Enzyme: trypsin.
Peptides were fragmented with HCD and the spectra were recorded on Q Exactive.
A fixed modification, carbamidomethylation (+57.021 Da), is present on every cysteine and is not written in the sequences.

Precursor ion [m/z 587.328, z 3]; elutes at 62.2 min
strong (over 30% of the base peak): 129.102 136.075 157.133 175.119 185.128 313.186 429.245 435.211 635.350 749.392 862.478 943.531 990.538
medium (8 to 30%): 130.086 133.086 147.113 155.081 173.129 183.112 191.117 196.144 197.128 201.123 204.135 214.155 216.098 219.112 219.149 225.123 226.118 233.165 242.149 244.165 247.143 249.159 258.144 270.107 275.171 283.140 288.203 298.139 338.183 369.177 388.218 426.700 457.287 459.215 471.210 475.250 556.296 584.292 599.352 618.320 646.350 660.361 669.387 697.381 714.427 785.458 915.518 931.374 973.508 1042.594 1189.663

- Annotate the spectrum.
  147.113 y1 | 244.165 y2 | 457.287 y4 | 714.427 y7 | 785.458 y8 | 943.531 y10 | 1042.594 y11 | 1189.663 y12 | 185.128 b2 | 129.102 y1-H2O | 130.086 y1-NH3 | 157.133 a2 | 258.144 int. VGT

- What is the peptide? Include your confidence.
  LAADTVFVGTAGTVGRPK, probability 99%

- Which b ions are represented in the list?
  b2.

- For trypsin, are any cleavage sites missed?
  Missed sites: 0.

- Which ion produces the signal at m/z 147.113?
  m/z 147.113 corresponds to y1, i.e. the last residue (K), charge 1+.

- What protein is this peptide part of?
  Testis-specific Y-encoded-like protein 5 (TSPYL5, Q86VY4), residues 116 to 133.